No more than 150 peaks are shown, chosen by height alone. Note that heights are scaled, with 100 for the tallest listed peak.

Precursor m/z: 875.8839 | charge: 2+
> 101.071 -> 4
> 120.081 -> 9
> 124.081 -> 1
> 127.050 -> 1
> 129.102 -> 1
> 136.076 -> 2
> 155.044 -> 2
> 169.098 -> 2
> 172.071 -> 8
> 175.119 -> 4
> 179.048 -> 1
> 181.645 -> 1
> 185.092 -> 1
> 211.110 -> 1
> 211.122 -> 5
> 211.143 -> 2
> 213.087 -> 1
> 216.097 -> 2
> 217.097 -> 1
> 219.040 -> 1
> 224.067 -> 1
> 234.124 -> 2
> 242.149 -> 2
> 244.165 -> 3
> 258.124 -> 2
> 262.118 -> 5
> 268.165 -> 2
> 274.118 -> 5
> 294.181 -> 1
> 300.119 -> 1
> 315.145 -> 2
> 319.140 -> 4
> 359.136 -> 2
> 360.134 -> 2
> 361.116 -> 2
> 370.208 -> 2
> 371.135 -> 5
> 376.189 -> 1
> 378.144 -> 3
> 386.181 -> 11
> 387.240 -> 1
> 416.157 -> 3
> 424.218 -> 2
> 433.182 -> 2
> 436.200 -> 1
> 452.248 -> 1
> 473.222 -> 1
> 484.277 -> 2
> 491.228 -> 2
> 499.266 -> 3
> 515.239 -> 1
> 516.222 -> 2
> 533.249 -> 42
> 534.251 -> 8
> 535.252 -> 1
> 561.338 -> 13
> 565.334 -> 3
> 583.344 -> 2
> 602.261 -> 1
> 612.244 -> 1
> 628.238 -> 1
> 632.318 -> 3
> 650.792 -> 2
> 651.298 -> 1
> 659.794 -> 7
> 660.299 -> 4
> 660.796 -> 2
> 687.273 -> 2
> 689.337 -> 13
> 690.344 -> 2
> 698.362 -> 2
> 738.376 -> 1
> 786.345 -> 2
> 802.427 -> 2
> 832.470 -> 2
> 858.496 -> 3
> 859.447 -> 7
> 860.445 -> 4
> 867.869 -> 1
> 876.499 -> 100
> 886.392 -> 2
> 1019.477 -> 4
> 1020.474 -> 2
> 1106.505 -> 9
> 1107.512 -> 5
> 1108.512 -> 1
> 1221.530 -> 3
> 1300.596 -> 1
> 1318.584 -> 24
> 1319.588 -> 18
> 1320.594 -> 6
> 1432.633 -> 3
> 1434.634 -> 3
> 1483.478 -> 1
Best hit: GNFNPDSC[Carbamidomethyl]GLGVPTC[Carbamidomethyl]R
P(correct): 0.99
Elemental formula: C71H111N23O25S2
Intensity explained: 51%
Backbone bonds with an ion: 13 of 15
Protein: Anoctamin (LOC116305014, A0A6P8ITW8)
Neutral mass: 1749.753 Da
Annotation: 533.249 y4 | 1318.584 y12 | 1319.588 y12 isotope | 689.337 y6 | 120.081 F immonium | 1106.505 y10 | 534.251 y4 isotope | 172.071 b2 | 859.447 y8 | 659.794 y12++ | 1320.594 y12 2nd isotope | 262.118 internal NF | 1107.512 y10 isotope | 660.299 y12++ isotope | 319.140 b3 | 1019.477 y9 | 175.119 y1 | 860.445 y8 isotope | 1432.633 y13 | 416.157 b4-NH3 | 632.318 y5 | 1221.530 y11 | 690.344 y6 isotope | 1020.474 y9 isotope | 433.182 b4 | 234.124 internal NF-CO | 802.427 y7 | 516.222 y4-NH3 | 650.792 y12-H2O++ | 359.136 internal PTC[Carbamidomethyl] | 155.044 b2-NH3 | 660.796 y12++ 2nd isotope | 1108.512 y10 2nd isotope | 515.239 y4-H2O | 602.261 y11-H2O++ | 1300.596 y12-H2O | 436.200 y3 | 628.238 b6-NH3 | 651.298 y12-H2O++ isotope | 300.119 internal PDS | 535.252 y4 2nd isotope | 185.092 internal PD-CO | 213.087 internal PD

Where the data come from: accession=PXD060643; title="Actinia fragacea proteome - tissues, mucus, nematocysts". Organism: Actinia fragacea. Sample conditions: material: nematocysts; extract: SDT buffer protein extract, trypsin digest. Proteins were cut into peptides with trypsin. Run on Q Exactive HF.